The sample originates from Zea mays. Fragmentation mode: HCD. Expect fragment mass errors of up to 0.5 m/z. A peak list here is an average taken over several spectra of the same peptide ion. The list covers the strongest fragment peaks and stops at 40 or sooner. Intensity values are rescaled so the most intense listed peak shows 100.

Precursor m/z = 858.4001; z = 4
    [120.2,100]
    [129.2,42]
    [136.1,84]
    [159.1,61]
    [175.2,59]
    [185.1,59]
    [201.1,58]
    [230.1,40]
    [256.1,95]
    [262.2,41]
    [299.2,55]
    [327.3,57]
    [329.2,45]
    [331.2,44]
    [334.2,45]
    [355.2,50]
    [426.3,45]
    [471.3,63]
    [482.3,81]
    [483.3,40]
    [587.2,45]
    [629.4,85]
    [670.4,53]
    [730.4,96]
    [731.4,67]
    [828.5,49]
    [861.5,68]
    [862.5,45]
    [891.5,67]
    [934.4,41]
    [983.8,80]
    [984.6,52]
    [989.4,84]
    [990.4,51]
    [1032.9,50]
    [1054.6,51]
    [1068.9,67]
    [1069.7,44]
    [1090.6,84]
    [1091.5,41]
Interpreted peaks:
120.2 → imm(F)
136.1 → imm(Y)
175.2 → y1
256.1 → b3
262.2 → y2
426.3 → b5
482.3 → y4
629.4 → y5
670.4 → b7
730.4 → y6
861.5 → y7
862.5 → y7+i
989.4 → y8
990.4 → y8+i
1090.6 → y9
1091.5 → y9+i
Putative peptide: AALVADEIAEQAEFFSFGTN[Deamidated]DLTQMTFGYSR
Match confidence: 35%
Competing matches: AALVADEIAEQAEFFSFGTNDLTQ[Deamidated]MTFGYSR (30%); AALVADEIAEQ[Deamidated]AEFFSFGTNDLTQMTFGYSR (20%)